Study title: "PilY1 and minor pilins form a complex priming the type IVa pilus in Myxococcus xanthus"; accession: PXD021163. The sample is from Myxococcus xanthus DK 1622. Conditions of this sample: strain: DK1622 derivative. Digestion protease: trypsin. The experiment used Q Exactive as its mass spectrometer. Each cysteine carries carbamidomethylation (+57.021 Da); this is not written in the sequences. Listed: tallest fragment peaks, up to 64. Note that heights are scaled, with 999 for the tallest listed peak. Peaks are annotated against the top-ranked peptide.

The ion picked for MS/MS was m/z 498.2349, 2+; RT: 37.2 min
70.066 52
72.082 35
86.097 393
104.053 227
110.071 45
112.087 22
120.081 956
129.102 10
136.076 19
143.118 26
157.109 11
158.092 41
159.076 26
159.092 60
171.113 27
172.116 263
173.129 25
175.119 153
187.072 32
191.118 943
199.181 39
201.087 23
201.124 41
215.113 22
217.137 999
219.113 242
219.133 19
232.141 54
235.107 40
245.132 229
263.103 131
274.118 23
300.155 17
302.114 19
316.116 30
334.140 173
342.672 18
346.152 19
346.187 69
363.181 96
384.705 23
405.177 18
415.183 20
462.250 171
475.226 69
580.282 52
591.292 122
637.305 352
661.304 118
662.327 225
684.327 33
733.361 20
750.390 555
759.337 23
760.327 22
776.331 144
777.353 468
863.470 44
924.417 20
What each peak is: 175.119 (y1), 232.141 (y2), 363.181 (y3), 462.250 (y4), 591.292 (y5), 662.327 (y6), 777.353 (y7), 924.417 (y8), 219.113 (b2), 334.140 (b3), 405.177 (b4), 157.109 (y1-H2O), 158.092 (y1-NH3), 215.113 (y2-NH3), 346.152 (y3-NH3), 760.327 (y7-NH3), 191.118 (a2), 159.076 (internal-DA-CO), 187.072 (internal-DA), 201.087 (internal-AE), 235.107 (internal-FD-CO), 263.103 (internal-FD), 300.155 (internal-AEV), 316.116 (internal-DAE), 415.183 (internal-DAEV), 72.082 (immonium V), 104.053 (immonium M), 112.087 (immonium R-NH3), 120.081 (immonium F)
Candidate sequences:
  AFDAEVMGR	99%
Modifications: none
Elemental formula: C42H66N12O14S
Monoisotopic mass: 994.4542 Da
Mass error: +1.0 ppm
Explained intensity: 53%
Protein: Protease DO family protein (MXAN_0934, Q1DDS8)
Position in protein: 163-171
Species: Myxococcus xanthus
Order taken from the database: none
Probably co-isolated: MILGGNYAR, charge 2, m/z 497.76; its peaks: 245.132 (b2), 580.282 (y5), 637.305 (y6), 750.390 (y7), 863.470 (y8)